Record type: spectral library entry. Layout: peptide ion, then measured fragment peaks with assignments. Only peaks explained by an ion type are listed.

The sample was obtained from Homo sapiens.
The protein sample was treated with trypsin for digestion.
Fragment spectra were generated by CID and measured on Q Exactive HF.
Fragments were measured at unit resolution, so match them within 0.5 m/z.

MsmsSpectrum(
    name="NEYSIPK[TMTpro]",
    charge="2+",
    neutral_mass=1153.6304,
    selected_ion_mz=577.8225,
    peakList=[(244.09,0.028,"b2"),(407.05,0.070,"b3"),(408.21,0.011,"b3 13C"),(451.33,0.026,"y1"),(476.14,0.069,"b4-H2O"),(494.13,0.026,"b4"),(548.39,1.000,"y2"),(549.32,0.088,"y2 13C"),(568.86,0.071,"prec-H2O²⁺"),(589.27,0.406,"b5-H2O"),(607.26,0.162,"b5"),(608.21,0.034,"b5 13C"),(661.40,0.027,"y3"),(704.32,0.014,"b6"),(748.45,0.031,"y4"),(911.53,0.020,"y5")]
)
Confidence: high

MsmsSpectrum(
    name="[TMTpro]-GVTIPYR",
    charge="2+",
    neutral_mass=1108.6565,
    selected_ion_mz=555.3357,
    peakList=[(175.12,0.133,"y1"),(362.21,0.139,"b1"),(363.23,0.037,"b1 13C"),(418.23,0.590,"y3-NH3"),(419.29,0.038,"y3-NH3 13C"),(433.27,0.052,"a2"),(435.23,0.262,"y3"),(436.31,0.037,"y3 13C"),(461.26,0.170,"b2"),(544.39,0.097,"b3-H2O"),(546.39,0.444,"prec-H2O²⁺"),(562.41,0.210,"b3"),(631.40,0.058,"y5-H2O"),(647.47,0.142,"a4"),(649.37,0.141,"y5"),(657.38,0.260,"b4-H2O"),(658.31,0.032,"b4-H2O 13C"),(675.42,1.000,"b4"),(676.43,0.110,"b4 13C"),(748.42,0.072,"y6"),(935.55,0.389,"b6"),(936.52,0.054,"b6 13C")]
)
Confidence: high

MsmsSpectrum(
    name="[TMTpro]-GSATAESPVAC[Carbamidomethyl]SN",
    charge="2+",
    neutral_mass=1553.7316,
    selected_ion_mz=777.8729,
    peakList=[(362.25,0.094,"b1"),(380.08,0.247,"y3"),(451.17,0.354,"y4"),(520.42,0.114,"b3"),(621.31,0.110,"b4"),(647.27,0.713,"y6"),(648.27,0.092,"y6 13C"),(692.44,0.224,"b5"),(716.25,0.140,"y7-H2O"),(734.28,0.799,"y7"),(735.39,0.217,"y7 13C"),(768.87,0.820,"prec-H2O²⁺"),(821.43,0.967,"b6"),(822.33,0.182,"b6 13C"),(863.37,0.114,"y8"),(908.45,1.000,"b7"),(909.42,0.162,"b7 13C"),(934.35,0.115,"y9"),(977.51,0.069,"a8"),(1035.40,0.164,"y10"),(1104.51,0.653,"b9"),(1105.55,0.199,"b9 13C"),(1175.53,0.591,"b10"),(1176.59,0.088,"b10 13C"),(1335.58,0.184,"b11")]
)
Confidence: very high

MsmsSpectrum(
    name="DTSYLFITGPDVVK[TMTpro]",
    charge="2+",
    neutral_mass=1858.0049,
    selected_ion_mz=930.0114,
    peakList=[(449.23,0.299,"b4-H2O"),(451.33,0.355,"y1"),(452.36,0.117,"y1 13C"),(550.39,0.387,"y2"),(551.40,0.174,"y2 13C"),(567.30,0.343,"y8²⁺"),(580.19,0.085,"b5"),(709.36,0.170,"b6-H2O"),(727.32,0.212,"b6"),(812.46,0.060,"a7"),(822.40,0.154,"b7-H2O"),(840.38,0.300,"b7"),(861.51,0.932,"y5"),(918.59,1.000,"y6"),(941.47,0.061,"b8"),(980.47,0.209,"b9-H2O"),(998.52,0.187,"b9"),(1019.64,0.938,"y7"),(1132.66,0.235,"y8"),(1279.73,0.130,"y9"),(1292.65,0.054,"b12-NH3"),(1309.67,0.067,"b12"),(1408.73,0.087,"b13")]
)
Confidence: very high

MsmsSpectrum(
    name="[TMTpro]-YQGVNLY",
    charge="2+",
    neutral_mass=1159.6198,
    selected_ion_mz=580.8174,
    peakList=[(295.20,0.194,"y2"),(409.21,0.312,"y3"),(468.22,0.266,"b1"),(548.27,0.196,"y5-NH3"),(565.27,0.207,"y5"),(566.20,0.088,"y5 13C"),(571.92,0.897,"prec-H2O²⁺"),(653.45,0.147,"b3"),(693.34,0.141,"y6"),(752.46,0.753,"b4"),(753.45,0.088,"b4 13C"),(866.48,1.000,"b5"),(867.47,0.148,"b5 13C"),(979.52,0.177,"b6")]
)
Confidence: very high